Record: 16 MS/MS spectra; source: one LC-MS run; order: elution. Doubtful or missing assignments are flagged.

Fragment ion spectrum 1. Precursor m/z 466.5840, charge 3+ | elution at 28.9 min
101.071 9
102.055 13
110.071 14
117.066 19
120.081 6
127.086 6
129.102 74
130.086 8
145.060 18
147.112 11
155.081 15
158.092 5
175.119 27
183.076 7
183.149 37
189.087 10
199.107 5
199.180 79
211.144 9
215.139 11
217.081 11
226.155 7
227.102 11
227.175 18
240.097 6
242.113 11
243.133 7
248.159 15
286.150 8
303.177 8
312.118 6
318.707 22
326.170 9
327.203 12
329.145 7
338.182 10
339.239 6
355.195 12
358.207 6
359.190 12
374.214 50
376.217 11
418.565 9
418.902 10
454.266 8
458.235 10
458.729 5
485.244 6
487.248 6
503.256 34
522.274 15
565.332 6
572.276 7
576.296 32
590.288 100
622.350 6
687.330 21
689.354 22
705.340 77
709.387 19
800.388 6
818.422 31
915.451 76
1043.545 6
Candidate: SGPIKPEVSEAQR
Match confidence: medium, 75%
Fragment annotation: 590.288 -> y5, 915.451 -> y8, 374.214 -> y3, 503.256 -> y4, 175.119 -> y1, 689.354 -> y6, 709.387 -> b7, 117.066 -> a2, 145.060 -> b2, 522.274 -> y9²⁺, 102.055 -> Imm-E, 355.195 -> b4, 327.203 -> a4, 242.113 -> b3, 418.902 -> y11³⁺ iso1, 101.071 -> Imm-Q, 326.170 -> int. PEV, 418.565 -> y11³⁺, 303.177 -> y2, 286.150 -> y2-NH3, 454.266 -> int. KPEV, 572.276 -> y5-H2O, 329.145 -> int. EAQ, 565.332 -> int. PIKPE, 800.388 -> y7-H2O, 485.244 -> y4-H2O, 1043.545 -> y9, 339.239 -> int. PIK, 158.092 -> y1-NH3

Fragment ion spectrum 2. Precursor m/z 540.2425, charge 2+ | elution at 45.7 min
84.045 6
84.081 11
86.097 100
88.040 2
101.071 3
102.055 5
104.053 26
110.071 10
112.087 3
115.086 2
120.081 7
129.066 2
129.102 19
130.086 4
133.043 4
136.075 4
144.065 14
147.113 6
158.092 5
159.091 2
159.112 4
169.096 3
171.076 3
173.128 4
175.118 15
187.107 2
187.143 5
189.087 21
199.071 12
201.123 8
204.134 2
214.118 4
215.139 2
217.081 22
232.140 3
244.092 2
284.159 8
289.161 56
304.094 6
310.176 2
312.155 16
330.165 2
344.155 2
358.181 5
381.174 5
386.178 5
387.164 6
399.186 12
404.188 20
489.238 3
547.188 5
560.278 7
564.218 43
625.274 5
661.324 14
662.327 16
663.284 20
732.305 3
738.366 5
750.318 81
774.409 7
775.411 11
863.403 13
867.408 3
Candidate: DTISVC(cam)N(deam)GGR
Match confidence: high, 99%
Fragment annotation: 86.097 -> Imm-L/I, 750.318 -> y7, 289.161 -> y3, 564.218 -> y5, 217.081 -> b2, 189.087 -> a2, 663.284 -> y6, 404.188 -> y4, 312.155 -> b3-H2O, 175.118 -> y1, 863.403 -> y8, 199.071 -> b2-H2O, 399.186 -> b4-H2O, 201.123 -> int. IS, 387.164 -> y4-NH3, 547.188 -> y5-NH3, 187.143 -> int. TI-CO, 386.178 -> y4-H2O, 158.092 -> y1-NH3, 133.043 -> Imm-C(cam), 173.128 -> int. IS-CO, 159.112 -> int. SV-CO, 232.140 -> y2, 732.305 -> y7-H2O, 112.087 -> Imm-R-NH3, 169.096 -> int. SV-H2O, 215.139 -> int. TI, 88.040 -> a1, 330.165 -> b3, 187.107 -> int. SV

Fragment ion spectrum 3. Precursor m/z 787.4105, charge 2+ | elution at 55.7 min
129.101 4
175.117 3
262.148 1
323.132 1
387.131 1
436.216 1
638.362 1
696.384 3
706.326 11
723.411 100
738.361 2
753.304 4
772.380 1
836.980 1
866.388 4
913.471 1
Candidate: no reliable match

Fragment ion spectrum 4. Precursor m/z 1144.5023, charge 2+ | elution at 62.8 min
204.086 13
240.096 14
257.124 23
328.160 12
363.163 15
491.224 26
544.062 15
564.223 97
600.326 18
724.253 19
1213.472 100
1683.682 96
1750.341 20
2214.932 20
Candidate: YAQQLPSNTAPAGYTC(cam)PC(cam)C(cam)K at M+1
Match confidence: fairly high, 90%
Fragment annotation: 1213.472 -> y10, 564.223 -> y4, 1683.682 -> y15, 491.224 -> b4, 257.124 -> int. QQ, 724.253 -> y5, 363.163 -> b3, 328.160 -> int. AQQ

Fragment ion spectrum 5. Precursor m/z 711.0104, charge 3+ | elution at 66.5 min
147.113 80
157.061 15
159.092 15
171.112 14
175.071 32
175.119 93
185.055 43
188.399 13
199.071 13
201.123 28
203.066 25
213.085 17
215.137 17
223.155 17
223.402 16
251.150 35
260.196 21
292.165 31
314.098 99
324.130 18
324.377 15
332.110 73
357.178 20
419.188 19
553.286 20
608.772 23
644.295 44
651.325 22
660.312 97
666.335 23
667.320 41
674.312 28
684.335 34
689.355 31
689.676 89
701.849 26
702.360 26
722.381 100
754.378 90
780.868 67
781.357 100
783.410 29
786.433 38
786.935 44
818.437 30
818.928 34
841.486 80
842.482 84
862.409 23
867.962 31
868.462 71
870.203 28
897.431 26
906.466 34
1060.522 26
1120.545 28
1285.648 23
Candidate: DSEYKGPRDEGIVNYM(ox)IK at M+1
Match confidence: high, 99%
Fragment annotation: 722.381 -> y13-CH4SO²⁺, 314.098 -> b3-H2O, 754.378 -> y13²⁺, 147.113 -> y1, 332.110 -> b3, 780.868 -> b14²⁺, 786.935 -> y14-CH4SO²⁺ iso1, 185.055 -> b2-H2O, 667.320 -> y5-NH3, 786.433 -> y14-CH4SO²⁺, 684.335 -> y5, 175.071 -> a2, 818.437 -> y14²⁺, 783.410 -> y6, 674.312 -> b12²⁺, 203.066 -> b2, 608.772 -> b11-H2O²⁺, 862.409 -> b15²⁺, 260.196 -> y2

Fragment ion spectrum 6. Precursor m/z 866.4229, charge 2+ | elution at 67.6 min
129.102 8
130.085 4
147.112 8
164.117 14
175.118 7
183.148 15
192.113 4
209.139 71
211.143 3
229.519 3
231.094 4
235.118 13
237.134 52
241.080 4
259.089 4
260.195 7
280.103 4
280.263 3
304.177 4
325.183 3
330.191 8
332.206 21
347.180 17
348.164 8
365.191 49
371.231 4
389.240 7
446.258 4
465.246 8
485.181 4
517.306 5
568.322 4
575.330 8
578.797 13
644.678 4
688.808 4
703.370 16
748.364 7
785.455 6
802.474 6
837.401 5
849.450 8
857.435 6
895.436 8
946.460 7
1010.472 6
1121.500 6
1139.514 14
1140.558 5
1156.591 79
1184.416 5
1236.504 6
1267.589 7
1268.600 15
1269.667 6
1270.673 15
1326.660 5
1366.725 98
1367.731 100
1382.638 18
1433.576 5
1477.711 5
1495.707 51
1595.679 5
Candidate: no peptide assigned

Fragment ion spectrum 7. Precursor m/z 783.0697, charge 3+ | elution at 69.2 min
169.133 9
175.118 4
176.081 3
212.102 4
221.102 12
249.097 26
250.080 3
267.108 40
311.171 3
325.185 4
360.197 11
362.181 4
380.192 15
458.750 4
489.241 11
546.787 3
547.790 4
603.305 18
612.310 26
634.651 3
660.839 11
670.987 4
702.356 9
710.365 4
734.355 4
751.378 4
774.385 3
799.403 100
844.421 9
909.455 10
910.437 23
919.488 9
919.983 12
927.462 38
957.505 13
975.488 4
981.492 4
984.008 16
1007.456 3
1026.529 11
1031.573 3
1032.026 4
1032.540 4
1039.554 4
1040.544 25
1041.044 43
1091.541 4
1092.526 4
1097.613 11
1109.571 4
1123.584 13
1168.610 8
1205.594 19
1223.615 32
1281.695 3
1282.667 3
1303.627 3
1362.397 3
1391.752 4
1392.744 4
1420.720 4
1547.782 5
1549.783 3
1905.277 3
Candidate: EHIESRPLFNPVQPNVEQGR at M+1
Match confidence: high, 99%
Fragment annotation: 799.403 -> y7, 1041.044 -> y18²⁺ iso1, 267.108 -> b2, 927.462 -> y8, 1223.615 -> b10, 249.097 -> b2-H2O, 612.310 -> b10²⁺, 1040.544 -> y18²⁺, 910.437 -> y8-NH3, 1205.594 -> b10-H2O, 603.305 -> b10-H2O²⁺, 984.008 -> y17²⁺, 380.192 -> b3, 1123.584 -> y10, 919.983 -> y16²⁺ iso1, 360.197 -> y3, 660.839 -> b11²⁺, 1026.529 -> y9, 489.241 -> y4, 909.455 -> y8-H2O, 919.488 -> y16²⁺, 702.356 -> y6, 1547.782 -> b13, 1032.026 -> y18-NH3²⁺, 975.488 -> y17-NH3²⁺, 175.118 -> y1, 710.365 -> b12²⁺, 325.185 -> int. PVQ, 1109.571 -> b9, 212.102 -> int. NP, 734.355 -> b6-H2O, 362.181 -> b3-H2O, 311.171 -> int. NPV

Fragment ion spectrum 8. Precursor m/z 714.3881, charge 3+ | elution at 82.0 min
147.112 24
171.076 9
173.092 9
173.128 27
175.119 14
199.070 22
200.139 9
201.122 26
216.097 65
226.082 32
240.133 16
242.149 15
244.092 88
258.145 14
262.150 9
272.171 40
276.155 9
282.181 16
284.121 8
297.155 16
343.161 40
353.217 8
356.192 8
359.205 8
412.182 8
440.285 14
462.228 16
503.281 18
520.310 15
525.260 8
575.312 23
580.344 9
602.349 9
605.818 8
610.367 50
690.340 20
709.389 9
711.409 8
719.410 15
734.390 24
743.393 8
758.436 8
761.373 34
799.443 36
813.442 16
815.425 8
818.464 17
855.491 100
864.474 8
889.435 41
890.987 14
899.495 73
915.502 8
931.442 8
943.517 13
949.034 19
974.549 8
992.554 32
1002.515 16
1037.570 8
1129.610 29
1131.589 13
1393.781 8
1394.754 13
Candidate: NEVSILQNLHHPGVVNLEK at M+1
Match confidence: high, 99%
Fragment annotation: 855.491 -> y8, 244.092 -> b2, 899.495 -> y16²⁺, 216.097 -> a2, 343.161 -> b3, 799.443 -> y14²⁺, 226.082 -> b2-H2O, 992.554 -> y9, 1129.610 -> y10, 173.128 -> int. SI-CO, 201.122 -> int. SI, 147.112 -> y1, 734.390 -> y13-NH3²⁺, 949.034 -> y17²⁺, 503.281 -> y4, 242.149 -> int. LQ, 890.987 -> y16-NH3²⁺, 258.145 -> y2-H2O, 580.344 -> int. PGVVNL, 276.155 -> y2, 602.349 -> y5, 974.549 -> y9-H2O, 758.436 -> y7, 412.182 -> b4-H2O, 353.217 -> int. PGVV, 356.192 -> int. LQN

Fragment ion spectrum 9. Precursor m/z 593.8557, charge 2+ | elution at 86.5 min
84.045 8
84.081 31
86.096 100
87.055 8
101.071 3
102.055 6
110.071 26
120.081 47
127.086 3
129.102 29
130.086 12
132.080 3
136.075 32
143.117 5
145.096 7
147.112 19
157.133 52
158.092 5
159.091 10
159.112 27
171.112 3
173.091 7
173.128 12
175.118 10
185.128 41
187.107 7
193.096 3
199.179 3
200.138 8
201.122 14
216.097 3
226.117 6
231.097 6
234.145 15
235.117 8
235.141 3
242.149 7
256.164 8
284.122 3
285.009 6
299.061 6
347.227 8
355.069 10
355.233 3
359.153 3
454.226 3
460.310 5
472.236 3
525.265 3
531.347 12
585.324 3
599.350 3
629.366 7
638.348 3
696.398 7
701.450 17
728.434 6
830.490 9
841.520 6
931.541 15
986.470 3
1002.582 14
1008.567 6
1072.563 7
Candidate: ALATEGIALISK
Match confidence: high, 99%
Fragment annotation: 86.096 -> Imm-L/I, 157.133 -> a2, 185.128 -> b2, 84.081 -> Imm-K-NH3, 129.102 -> y1-H2O, 147.112 -> y1, 701.450 -> y7, 931.541 -> y9, 234.145 -> y2, 1002.582 -> y10, 201.122 -> int. IS, 173.128 -> int. IS-CO, 130.086 -> y1-NH3, 531.347 -> y5, 830.490 -> y8, 84.045 -> Imm-E-H2O, 347.227 -> y3, 256.164 -> b3, 145.096 -> int. AT-CO, 242.149 -> int. GIA, 173.091 -> int. AT, 102.055 -> Imm-E, 231.097 -> int. TE, 460.310 -> y4, 143.117 -> int. GI-CO, 359.153 -> int. ATEG, 638.348 -> b7-H2O, 525.265 -> b6-H2O, 355.233 -> int. GIAL, 171.112 -> int. GI

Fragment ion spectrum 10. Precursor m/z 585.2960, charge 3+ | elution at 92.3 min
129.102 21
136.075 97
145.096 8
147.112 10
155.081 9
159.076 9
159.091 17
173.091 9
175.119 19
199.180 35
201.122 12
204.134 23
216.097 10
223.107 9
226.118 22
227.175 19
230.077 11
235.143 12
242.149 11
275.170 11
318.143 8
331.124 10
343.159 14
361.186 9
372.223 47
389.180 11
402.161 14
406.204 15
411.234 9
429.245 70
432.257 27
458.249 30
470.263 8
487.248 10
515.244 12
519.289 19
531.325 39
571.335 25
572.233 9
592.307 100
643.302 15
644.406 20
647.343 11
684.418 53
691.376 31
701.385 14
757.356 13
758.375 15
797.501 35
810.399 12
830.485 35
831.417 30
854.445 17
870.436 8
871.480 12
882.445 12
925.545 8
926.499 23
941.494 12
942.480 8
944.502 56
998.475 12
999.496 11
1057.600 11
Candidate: ATNDLQLGSYVYGPAGK
Match confidence: high, 99%
Fragment annotation: 592.307 -> y6, 136.075 -> Imm-Y, 429.245 -> y5, 372.223 -> y4, 691.376 -> y7, 204.134 -> y2, 226.118 -> int. GPA, 129.102 -> y1-H2O, 854.445 -> y8, 643.302 -> b6, 343.159 -> int. NDL, 402.161 -> b4, 515.244 -> b5, 389.180 -> int. YGPA, 275.170 -> y3, 147.112 -> y1, 331.124 -> int. TND, 487.248 -> a5, 155.081 -> b2-H2O, 173.091 -> b2, 145.096 -> a2, 470.263 -> int. DLQL, 318.143 -> int. YGP

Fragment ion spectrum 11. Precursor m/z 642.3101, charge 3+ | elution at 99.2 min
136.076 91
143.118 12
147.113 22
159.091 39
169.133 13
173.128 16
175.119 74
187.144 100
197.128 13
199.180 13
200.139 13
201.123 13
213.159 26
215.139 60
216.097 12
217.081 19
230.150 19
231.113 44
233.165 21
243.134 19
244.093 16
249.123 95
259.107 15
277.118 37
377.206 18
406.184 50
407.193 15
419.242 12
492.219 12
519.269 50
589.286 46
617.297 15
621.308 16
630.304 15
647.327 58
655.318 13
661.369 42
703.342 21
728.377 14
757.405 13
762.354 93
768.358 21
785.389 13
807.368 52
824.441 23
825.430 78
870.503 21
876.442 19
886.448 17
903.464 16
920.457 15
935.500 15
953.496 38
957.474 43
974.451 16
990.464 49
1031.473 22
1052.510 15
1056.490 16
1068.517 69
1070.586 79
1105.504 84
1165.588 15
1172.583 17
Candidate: EFIEATKDDIDQLC(cam)AR at M+1
Match confidence: high, 99%
Fragment annotation: 249.123 -> a2, 762.354 -> y6, 175.119 -> y1, 647.327 -> y5, 406.184 -> y3, 519.269 -> y4, 990.464 -> y8, 277.118 -> b2, 1031.473 -> b9-H2O, 703.342 -> y12²⁺, 617.297 -> y10²⁺, 259.107 -> b2-H2O, 630.304 -> y5-NH3

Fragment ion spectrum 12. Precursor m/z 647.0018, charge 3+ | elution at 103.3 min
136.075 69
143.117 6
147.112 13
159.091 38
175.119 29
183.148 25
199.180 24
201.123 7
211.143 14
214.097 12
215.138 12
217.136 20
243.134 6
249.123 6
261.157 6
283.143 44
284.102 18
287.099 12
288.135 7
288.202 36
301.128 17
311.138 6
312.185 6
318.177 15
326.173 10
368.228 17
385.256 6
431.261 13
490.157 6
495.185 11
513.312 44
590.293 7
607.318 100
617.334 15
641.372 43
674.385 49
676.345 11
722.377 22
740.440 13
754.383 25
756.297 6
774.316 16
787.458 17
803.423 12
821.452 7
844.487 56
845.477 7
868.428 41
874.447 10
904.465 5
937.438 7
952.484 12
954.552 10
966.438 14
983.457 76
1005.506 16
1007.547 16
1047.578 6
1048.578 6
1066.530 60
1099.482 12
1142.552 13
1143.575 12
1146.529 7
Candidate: LGETEEDPIDVVQGAPIR at M+1
Match confidence: high, 99%
Fragment annotation: 513.312 -> y5, 641.372 -> y6, 288.202 -> y2, 175.119 -> y1, 368.228 -> y3-NH3, 774.316 -> b7, 966.438 -> b9-H2O, 740.440 -> y7, 1099.482 -> b10, 756.297 -> b7-H2O, 385.256 -> y3, 143.117 -> a2

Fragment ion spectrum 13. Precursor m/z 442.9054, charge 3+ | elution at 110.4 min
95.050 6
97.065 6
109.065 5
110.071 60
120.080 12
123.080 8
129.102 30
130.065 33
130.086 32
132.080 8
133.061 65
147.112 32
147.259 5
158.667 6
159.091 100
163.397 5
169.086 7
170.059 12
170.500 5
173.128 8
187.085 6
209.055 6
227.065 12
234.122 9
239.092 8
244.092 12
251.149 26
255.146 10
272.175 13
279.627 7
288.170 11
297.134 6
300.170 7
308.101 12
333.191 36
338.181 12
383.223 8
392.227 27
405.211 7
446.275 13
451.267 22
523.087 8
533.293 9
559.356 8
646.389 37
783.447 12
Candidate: DQWLHSILWK at M+1
Match confidence: high, 99%
Fragment annotation: 159.091 -> Imm-W, 110.071 -> Imm-H, 646.389 -> y5, 333.191 -> y2, 130.086 -> y1-NH3, 147.112 -> y1, 129.102 -> y1-H2O, 392.227 -> y6²⁺, 251.149 -> int. LH, 451.267 -> int. LHSI, 446.275 -> y3, 272.175 -> int. WL-CO, 227.065 -> b2-NH3, 244.092 -> b2, 783.447 -> y6, 338.181 -> int. LHS, 533.293 -> y8-NH3²⁺, 383.223 -> y6-H2O²⁺, 559.356 -> y4, 300.170 -> int. WL

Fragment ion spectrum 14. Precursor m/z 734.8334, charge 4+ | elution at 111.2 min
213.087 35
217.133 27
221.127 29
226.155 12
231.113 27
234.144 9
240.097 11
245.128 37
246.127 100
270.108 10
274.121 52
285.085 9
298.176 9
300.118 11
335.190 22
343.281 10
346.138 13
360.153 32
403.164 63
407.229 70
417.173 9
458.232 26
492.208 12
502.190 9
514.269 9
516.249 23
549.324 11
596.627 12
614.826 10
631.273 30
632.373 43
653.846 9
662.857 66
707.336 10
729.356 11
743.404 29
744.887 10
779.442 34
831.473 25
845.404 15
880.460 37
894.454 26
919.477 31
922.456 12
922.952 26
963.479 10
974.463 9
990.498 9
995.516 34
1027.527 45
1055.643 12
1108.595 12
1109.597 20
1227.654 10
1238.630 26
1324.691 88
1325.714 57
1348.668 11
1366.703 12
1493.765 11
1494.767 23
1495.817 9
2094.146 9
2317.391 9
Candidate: C(cam)IELDC(cam)WDGPDSYPSIFHGHTLTSK at M+1
Match confidence: high, 99%
Fragment annotation: 246.127 -> a2, 1324.691 -> y12, 662.857 -> y12²⁺, 403.164 -> b3, 274.121 -> b2, 1027.527 -> y9, 880.460 -> y8, 213.087 -> int. PD, 631.273 -> b5, 743.404 -> y7, 922.952 -> y17²⁺ iso1, 516.249 -> b4, 335.190 -> y3, 845.404 -> y15²⁺, 922.456 -> y17²⁺, 300.118 -> int. PDS, 549.324 -> y5, 1227.654 -> y11, 270.108 -> int. DGP, 653.846 -> y12-H2O²⁺, 298.176 -> int. PSI, 234.144 -> y2, 514.269 -> y9²⁺

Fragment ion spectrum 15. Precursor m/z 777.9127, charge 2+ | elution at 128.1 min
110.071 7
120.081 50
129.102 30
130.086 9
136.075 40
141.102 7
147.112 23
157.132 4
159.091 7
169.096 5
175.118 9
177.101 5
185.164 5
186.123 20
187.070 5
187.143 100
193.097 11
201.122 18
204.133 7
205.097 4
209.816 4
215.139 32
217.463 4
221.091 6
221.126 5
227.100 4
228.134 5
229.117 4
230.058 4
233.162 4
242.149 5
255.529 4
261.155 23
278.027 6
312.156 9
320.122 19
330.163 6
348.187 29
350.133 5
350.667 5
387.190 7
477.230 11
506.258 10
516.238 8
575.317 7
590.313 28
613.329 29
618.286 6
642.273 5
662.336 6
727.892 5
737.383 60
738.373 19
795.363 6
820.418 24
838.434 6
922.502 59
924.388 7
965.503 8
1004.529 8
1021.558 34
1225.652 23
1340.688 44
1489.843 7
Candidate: TLDGFVK(cam)FLESGGK
Match confidence: fairly high, 90%
Fragment annotation: 187.143 -> a2, 737.383 -> y7, 922.502 -> y8, 120.081 -> Imm-F, 1340.688 -> y12, 1021.558 -> y9, 215.139 -> b2, 129.102 -> y1-H2O, 348.187 -> y4, 613.329 -> y11²⁺, 590.313 -> y6, 1225.652 -> y11, 261.155 -> y3, 147.112 -> y1, 186.123 -> y2-H2O, 320.122 -> int. DGF, 201.122 -> int. LD-CO, 477.230 -> y5, 130.086 -> y1-NH3, 312.156 -> b3-H2O, 1004.529 -> y9-NH3, 516.238 -> b5-H2O, 965.503 -> b8, 387.190 -> b4, 204.133 -> y2, 575.317 -> int. K(cam)FLE, 330.163 -> b3, 662.336 -> y12-NH3²⁺, 177.101 -> int. GF-CO, 205.097 -> int. GF, 229.117 -> int. LD

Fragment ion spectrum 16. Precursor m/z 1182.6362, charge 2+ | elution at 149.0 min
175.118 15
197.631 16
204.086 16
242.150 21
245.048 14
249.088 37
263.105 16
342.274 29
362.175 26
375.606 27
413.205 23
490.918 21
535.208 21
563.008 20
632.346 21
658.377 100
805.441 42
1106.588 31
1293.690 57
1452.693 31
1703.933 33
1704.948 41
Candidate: TM(ox)LAGGIGGIALWTSIFPTDVVK at M+1
Match confidence: fairly high, 90%
Fragment annotation: 658.377 -> y6, 805.441 -> y7, 1704.948 -> y16 iso1, 249.088 -> b2, 1703.933 -> y16, 1106.588 -> y10, 362.175 -> b3, 242.150 -> int. LAG

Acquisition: The sample was prepared from Mytilus edulis. Recorded for this sample: material: digestive gland mitochondria; extract: phosphoprotein enrichment; treatment: normoxic control. Cleaved with trypsin. Measured on Q Exactive.